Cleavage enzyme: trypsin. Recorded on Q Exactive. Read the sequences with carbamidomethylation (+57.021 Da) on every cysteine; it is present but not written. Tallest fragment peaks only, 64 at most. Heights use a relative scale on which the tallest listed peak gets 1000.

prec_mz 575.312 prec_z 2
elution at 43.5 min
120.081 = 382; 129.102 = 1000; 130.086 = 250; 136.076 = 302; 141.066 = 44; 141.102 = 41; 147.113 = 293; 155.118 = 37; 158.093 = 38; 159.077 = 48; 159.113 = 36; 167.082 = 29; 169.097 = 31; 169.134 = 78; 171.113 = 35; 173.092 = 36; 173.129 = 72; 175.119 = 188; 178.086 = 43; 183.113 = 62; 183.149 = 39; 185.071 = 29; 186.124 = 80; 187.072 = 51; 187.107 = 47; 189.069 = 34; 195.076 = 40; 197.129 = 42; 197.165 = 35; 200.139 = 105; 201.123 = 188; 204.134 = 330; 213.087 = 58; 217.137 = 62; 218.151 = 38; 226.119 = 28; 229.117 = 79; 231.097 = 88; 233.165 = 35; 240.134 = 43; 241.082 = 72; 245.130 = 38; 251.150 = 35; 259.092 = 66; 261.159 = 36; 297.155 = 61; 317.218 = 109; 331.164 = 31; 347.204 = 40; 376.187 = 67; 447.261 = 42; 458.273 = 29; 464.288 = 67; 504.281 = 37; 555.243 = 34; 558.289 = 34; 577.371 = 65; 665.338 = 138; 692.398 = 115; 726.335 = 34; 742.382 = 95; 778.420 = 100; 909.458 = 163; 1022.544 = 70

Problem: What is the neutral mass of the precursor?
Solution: That works out to 1148.609 Da: (m/z − 1.00728) × 2.

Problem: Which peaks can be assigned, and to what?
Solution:
- y1-H2O, 129.102
- F immonium, 120.081
- y2, 204.134
- y1, 147.113
- y1-NH3, 130.086
- y6, 692.398
- y3, 317.218
- a2, 231.097
- y2-H2O, 186.124
- b2-H2O, 241.082
- DLF internal, 376.187
- y4, 464.288
- b2, 259.092
- y5, 577.371
- y2-NH3, 187.107
- y4-NH3, 447.261
- KDLF internal, 504.281
- b5-H2O, 555.243

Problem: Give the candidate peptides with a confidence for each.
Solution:
- EEAKDLFLGK (99%)

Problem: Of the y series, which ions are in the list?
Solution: y1, y2, y3, y4, y5 and y6.

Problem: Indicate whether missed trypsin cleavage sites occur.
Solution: 1, after K4.

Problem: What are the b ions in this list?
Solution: b2.

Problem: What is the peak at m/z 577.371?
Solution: m/z: 577.371 | Ion: y5 | Description: the last 5 residues (LFLGK), charge 1+